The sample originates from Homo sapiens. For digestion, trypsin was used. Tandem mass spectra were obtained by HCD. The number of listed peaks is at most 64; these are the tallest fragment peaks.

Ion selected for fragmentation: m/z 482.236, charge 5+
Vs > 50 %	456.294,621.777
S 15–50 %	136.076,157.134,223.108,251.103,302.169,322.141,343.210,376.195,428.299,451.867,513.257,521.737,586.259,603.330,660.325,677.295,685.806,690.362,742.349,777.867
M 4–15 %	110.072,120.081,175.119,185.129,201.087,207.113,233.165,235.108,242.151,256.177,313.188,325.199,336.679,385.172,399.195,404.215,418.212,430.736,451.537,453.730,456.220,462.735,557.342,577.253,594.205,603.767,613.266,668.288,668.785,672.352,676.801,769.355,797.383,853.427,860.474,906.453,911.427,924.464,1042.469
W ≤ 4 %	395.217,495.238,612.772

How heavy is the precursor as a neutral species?
In daltons, 2406.144, from (m/z − 1.00728) × 5.

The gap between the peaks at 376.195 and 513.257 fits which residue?
The spacing of 137.062 matches histidine (H), whose residue mass is 137.059.

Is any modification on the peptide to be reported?
Yes, the peptide is modified: oxidation on M5.

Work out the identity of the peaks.
- b4+, 456.29
- y10++, 621.78
- y11-NH3++, 677.30
- SY-CO internal, 223.11
- immonium Y, 136.08
- y4+, 513.26
- a4+, 428.30
- b3+, 343.21
- y8++, 521.74
- y5+, 660.33
- y9++, 586.26
- y3+, 376.20
- y13++, 777.87
- b6+, 690.36
- y11++, 685.81
- SY internal, 251.10
- b5++, 302.17
- AL-CO internal, 157.13
- y12++, 742.35
- SYA internal, 322.14
- b5+, 603.33
- y9-H2O++, 577.25
- y11-H2O++, 676.80
- y7++, 456.22
- b8+, 924.46
- y6++, 399.20
- y10-NH3++, 613.27
- y6+, 797.38
- b6-H2O+, 672.35
- b8-H2O+, 906.45
- immonium F, 120.08
- AL internal, 185.13
- b7-H2O++, 418.21
- LQ internal, 242.15
- b8-H2O++, 453.73
- y7+, 911.43
- immonium H, 110.07
- b8++, 462.74
- b2+, 256.18
- b7+, 853.43
- y13-NH3++, 769.36
- ALQ internal, 313.19
- y1+, 175.12
- YA-CO internal, 207.11
- YA internal, 235.11
- y8+, 1042.47
- b6-H2O++, 336.68
- b3-H2O+, 325.20
- AE internal, 201.09
- y10-H2O++, 612.77
- y12+++, 495.24

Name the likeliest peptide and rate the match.
1. RVSIM(+15.99)SYALQAEMNHFHSNR, 99%